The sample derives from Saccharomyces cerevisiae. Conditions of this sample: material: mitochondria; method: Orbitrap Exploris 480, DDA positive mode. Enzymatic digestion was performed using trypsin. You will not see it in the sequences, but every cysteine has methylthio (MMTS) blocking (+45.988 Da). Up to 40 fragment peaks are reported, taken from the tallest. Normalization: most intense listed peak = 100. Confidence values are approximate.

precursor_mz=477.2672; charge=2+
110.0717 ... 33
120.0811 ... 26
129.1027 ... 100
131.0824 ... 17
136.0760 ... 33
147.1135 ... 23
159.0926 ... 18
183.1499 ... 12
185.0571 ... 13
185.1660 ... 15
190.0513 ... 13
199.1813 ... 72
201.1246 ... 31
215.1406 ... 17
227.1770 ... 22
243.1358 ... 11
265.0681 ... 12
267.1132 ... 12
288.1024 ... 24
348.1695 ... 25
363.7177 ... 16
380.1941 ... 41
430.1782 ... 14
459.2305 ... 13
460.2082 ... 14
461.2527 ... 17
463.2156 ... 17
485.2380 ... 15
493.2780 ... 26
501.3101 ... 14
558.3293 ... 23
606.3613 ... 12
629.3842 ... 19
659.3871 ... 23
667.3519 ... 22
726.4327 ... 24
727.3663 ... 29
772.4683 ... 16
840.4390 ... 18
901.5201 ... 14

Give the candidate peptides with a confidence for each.
ILIEHLSE (very high, 99%)

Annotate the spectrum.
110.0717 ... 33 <imm. H>
120.0811 ... 26 <?>
129.1027 ... 100 <?>
131.0824 ... 17 <?>
136.0760 ... 33 <?>
147.1135 ... 23 <?>
159.0926 ... 18 <?>
183.1499 ... 12 <?>
185.0571 ... 13 <?>
185.1660 ... 15 <?>
190.0513 ... 13 <?>
199.1813 ... 72 <a2>
201.1246 ... 31 <?>
215.1406 ... 17 <?>
227.1770 ... 22 <b2>
243.1358 ... 11 <?>
265.0681 ... 12 <?>
267.1132 ... 12 <?>
288.1024 ... 24 <?>
348.1695 ... 25 <?>
363.7177 ... 16 <?>
380.1941 ... 41 <int IEH>
430.1782 ... 14 <?>
459.2305 ... 13 <?>
460.2082 ... 14 <?>
461.2527 ... 17 <?>
463.2156 ... 17 <?>
485.2380 ... 15 <y4>
493.2780 ... 26 <int LIEH>
501.3101 ... 14 <?>
558.3293 ... 23 <?>
606.3613 ... 12 <b5>
629.3842 ... 19 <?>
659.3871 ... 23 <?>
667.3519 ... 22 <?>
726.4327 ... 24 <?>
727.3663 ... 29 <y6>
772.4683 ... 16 <?>
840.4390 ... 18 <?>
901.5201 ... 14 <?>

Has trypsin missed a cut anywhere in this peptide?
Count: 0.

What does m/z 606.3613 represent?
m/z 606.3613: b5, the first 5 residues (ILIEH), charge 1+.

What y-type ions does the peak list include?
y4 and y6.